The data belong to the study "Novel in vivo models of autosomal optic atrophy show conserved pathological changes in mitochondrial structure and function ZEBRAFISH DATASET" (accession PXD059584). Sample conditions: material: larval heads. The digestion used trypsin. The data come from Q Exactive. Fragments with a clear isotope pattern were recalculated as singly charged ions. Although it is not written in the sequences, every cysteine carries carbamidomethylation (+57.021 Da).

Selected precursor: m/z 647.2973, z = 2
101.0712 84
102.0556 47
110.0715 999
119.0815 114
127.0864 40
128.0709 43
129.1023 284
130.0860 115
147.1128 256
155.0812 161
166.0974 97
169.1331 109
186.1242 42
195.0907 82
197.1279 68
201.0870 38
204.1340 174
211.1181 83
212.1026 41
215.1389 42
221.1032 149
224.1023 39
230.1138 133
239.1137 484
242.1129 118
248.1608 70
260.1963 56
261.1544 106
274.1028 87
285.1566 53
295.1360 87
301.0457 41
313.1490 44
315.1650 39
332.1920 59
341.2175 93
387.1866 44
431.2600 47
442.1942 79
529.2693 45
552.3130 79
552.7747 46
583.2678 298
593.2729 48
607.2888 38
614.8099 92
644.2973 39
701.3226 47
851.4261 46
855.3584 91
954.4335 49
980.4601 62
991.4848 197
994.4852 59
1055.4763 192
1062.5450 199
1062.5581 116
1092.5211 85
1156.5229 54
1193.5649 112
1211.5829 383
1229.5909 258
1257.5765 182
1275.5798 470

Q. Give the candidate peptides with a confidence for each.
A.
  HTTVFDNM(+15.99)QGK - almost certain

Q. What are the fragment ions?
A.
101.0712 → imm. Q
110.0715 → imm. H
129.1023 → y1-18
130.0860 → y1-17
147.1128 → y1
186.1242 → y2-18
204.1340 → y2
211.1181 → a2
221.1032 → b2-18
239.1137 → b2
315.1650 → y3-17
332.1920 → y3
529.2693 → y5-64
593.2729 → y5
644.2973 → y6-64
701.3226 → b6
855.3584 → y7
954.4335 → y8
991.4848 → y9-64
1055.4763 → y9
1156.5229 → y10

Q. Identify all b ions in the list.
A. b2 and b6.

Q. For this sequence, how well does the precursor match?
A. Error -1.5 ppm vs. calculated m/z 647.2982.